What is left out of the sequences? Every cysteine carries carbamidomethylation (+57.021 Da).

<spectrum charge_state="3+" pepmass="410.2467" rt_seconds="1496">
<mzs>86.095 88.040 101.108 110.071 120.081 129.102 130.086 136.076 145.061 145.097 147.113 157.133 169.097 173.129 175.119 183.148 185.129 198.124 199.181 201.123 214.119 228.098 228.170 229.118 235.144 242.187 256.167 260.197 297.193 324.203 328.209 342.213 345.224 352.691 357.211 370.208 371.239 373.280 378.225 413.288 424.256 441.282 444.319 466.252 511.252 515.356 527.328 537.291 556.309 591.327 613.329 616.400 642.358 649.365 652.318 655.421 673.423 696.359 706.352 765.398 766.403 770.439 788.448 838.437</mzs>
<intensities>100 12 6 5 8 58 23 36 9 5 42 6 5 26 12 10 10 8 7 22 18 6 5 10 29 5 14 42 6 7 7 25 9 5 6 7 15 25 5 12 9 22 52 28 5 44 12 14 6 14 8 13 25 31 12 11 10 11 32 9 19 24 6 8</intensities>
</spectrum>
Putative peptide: KVNVN[Deamidated]GTAAIIK
Reliability: 0.99
Mods: deamidation on N5
Molecular formula: C54H97N15O17
Precursor mass error: -0.3 ppm
Explained intensity: 58%
Backbone bonds with an ion: 10 of 11
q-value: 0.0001
Protein match: Sterol-4-alpha-carboxylate 3-dehydrogenase ERG26, decarboxylating (SMACR_04350, A0A8S9A1X7)
Observed mass: 1227.718 Da
Order taken from the database: K1-V2
Ions assigned: 147.113 -> y1+, 260.197 -> y2+, 373.280 -> y3+, 444.319 -> y4+, 515.356 -> y5+, 616.400 -> y6+, 673.423 -> y7+, 788.448 -> y8+, 228.170 -> b2+, 342.213 -> b3+, 441.282 -> b4+, 556.309 -> b5+, 613.329 -> b6+, 129.102 -> y1-H2O+, 130.086 -> y1-NH3+, 242.187 -> y2-H2O+, 655.421 -> y7-H2O+, 328.209 -> y7-H2O++, 770.439 -> y8-H2O+, 324.203 -> b3-H2O+, 424.256 -> b4-NH3+, 696.359 -> b7-H2O+, 838.437 -> b9-H2O+, 101.108 -> a1+, 413.288 -> a4+, 157.133 -> int AI-CO, 185.129 -> int AI, 214.119 -> int VN, 256.167 -> int AAI, 357.211 -> int TAAI, 86.095 -> immonium L/I

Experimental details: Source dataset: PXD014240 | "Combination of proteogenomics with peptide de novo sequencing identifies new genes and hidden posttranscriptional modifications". The biological source of the sample is Sordaria macrospora. The sample: strain: R19027 (wild type); genotype: wild type; genome: PRJNA391581; material: mycelium; time: 7 days; medium: BMM liquid medium; method: trypsin digestion, pH 8. The peptides result from digestion with trypsin.